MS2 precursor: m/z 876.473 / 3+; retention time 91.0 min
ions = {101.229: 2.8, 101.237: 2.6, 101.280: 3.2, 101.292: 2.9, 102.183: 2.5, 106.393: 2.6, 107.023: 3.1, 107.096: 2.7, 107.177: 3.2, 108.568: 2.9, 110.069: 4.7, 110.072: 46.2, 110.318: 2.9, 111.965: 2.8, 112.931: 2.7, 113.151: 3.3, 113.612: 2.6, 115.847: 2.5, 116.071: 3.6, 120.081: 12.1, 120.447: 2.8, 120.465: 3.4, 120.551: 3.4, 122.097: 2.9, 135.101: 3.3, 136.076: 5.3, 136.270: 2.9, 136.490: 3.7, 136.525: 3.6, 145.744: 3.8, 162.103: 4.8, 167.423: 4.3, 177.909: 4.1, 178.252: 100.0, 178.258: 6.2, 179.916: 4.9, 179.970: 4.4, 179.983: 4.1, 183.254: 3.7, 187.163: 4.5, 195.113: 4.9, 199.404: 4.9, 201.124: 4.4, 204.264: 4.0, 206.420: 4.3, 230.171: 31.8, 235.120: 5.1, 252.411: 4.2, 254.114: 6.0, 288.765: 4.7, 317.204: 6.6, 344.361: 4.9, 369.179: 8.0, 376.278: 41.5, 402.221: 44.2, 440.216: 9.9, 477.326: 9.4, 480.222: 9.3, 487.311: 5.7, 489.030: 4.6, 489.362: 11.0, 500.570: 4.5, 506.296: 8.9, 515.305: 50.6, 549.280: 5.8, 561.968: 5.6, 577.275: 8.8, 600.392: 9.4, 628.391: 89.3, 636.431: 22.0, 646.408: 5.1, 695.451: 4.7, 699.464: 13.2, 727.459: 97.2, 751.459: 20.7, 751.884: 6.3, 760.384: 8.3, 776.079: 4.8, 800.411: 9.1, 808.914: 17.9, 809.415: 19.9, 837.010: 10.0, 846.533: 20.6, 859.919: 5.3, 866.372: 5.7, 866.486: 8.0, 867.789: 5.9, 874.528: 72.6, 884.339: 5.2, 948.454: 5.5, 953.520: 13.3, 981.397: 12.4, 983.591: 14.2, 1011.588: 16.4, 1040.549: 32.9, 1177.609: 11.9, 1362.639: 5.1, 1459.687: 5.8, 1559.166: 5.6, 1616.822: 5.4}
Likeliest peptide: (tmt)-GDIIVFHPPSSAHSSDDFIK(tmt)
How sure: 99%
Competing matches: none found
Modified residues: a TMT 6/10/11-plex tag on the N-terminus and a TMT 6/10/11-plex tag on K20 | Elemental formula: C114[13C]8H185N27[15N]2O35 | Calculated monoisotopic mass: 2626.3797 Da | Share of listed intensity explained: 66% | Backbone bonds with an ion: 15 of 19 | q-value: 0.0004
Fragment ions:
mz,ion
110.072,imm(H)
120.081,imm(F)
195.113,internal-PP
230.171,whole tag
235.120,internal-HP
369.179,internal-PPSS
376.278,y(1)
402.221,b(2)
440.216,internal-PPSSA
480.222,internal-PSSAH
487.311,a(3)
489.362,y(2)
506.296,b(7)^2+
515.305,b(3)
577.275,internal-PPSSAH
600.392,a(4)
628.391,b(4)
636.431,y(3)
699.464,a(5)
727.459,b(5)
751.459,y(4)
760.384,y(12)^2+
808.914,y(13)^2+
809.415,y(13)^2+ 13C
846.533,a(6)
866.486,y(5)
874.528,b(6)
953.520,y(6)
983.591,a(7)
1011.588,b(7)
1040.549,y(7)
1177.609,y(8)
1616.822,y(13)

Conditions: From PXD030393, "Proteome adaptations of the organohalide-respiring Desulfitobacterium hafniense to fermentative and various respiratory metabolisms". The sample material stems from Desulfitobacterium hafniense DCB-2. Conditions of this sample: strain: DCB-2; material: cells; extract: OFF-Gel peptide fraction; fraction: 04. The protease used was trypsin. Data were collected with HCD fragmentation on Orbitrap Fusion Lumos.